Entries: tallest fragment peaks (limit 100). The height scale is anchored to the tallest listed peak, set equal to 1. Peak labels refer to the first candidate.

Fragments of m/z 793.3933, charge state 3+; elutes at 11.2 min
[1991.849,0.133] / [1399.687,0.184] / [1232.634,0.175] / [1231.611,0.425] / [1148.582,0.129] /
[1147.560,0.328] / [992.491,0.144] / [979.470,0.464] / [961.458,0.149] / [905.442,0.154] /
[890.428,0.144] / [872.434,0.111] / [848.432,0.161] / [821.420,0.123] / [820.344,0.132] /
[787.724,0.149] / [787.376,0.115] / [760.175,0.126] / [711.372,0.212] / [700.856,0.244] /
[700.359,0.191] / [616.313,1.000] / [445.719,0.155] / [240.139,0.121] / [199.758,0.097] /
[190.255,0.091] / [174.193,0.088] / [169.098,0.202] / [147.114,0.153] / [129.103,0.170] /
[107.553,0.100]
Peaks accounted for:
  147.11 y1
  711.37 y7
  848.43 y8
  905.44 y9
  992.49 y10
  1231.61 y13
  616.31 y13^2
  1399.69 y15
  700.36 y15^2
  821.42 b9
  979.47 b11
  1147.56 b13
  129.10 y1-18
  890.43 b10-18
  445.72 b10-18^2
  961.46 b11-18
  787.38 prec-18^3
  787.72 prec-17^3
  169.10 internal-AP
  700.86 y15^2 M+1
Likeliest peptide: KSATTSSSASAPAPAASGHGGSYTVK
Chance of being right: 0.90
Calculated mass: 2377.1510 Da
Intensity explained: 79%
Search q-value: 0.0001
Source protein: Peptidoglycan-binding protein (C3Y92_06160, A0A4P6HJ27)
Neutral mass: 2377.158 Da

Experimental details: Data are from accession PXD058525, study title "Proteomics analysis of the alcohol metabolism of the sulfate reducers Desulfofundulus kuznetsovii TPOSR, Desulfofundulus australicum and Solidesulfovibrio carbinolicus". The digesting enzyme was trypsin. The instrument was Orbitrap Exploris 480, and the fragmentation method was HCD.